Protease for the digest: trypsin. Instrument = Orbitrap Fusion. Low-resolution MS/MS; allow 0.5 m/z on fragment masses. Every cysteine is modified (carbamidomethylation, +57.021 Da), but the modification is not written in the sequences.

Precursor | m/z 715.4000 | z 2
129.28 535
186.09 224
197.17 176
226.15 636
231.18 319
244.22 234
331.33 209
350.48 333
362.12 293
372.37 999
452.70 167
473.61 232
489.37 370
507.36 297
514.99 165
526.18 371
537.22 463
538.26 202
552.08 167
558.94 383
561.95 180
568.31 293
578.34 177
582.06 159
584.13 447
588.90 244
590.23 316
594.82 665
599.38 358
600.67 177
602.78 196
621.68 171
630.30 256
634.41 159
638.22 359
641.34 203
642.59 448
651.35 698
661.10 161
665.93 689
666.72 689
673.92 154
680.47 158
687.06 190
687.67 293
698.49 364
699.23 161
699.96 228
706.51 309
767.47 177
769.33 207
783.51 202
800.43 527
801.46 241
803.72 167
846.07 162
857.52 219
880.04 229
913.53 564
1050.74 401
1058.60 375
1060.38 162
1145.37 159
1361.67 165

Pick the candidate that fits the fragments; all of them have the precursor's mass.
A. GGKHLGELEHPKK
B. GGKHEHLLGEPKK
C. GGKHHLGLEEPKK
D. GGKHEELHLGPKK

Select C (GGKHHLGLEEPKK). Ion types: b and y; matched: 10 for A, 8 for B, 12 for C and 9 for D.

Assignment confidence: 99%
Fragment matches: b3-17 at 226.15, y3 or y6^2 at 372.37, y9^2 at 526.18, b11^2 at 578.34, y10^2 at 594.82, y5 or b6 at 630.30, b12^2 at 642.59, y12^2 at 687.06, precursor-18^2 at 706.51, b8-17 or y7-17 at 783.51, y7 at 800.43, y7 iso1 at 801.46, y8 at 913.53, y9 at 1050.74, b10 at 1058.60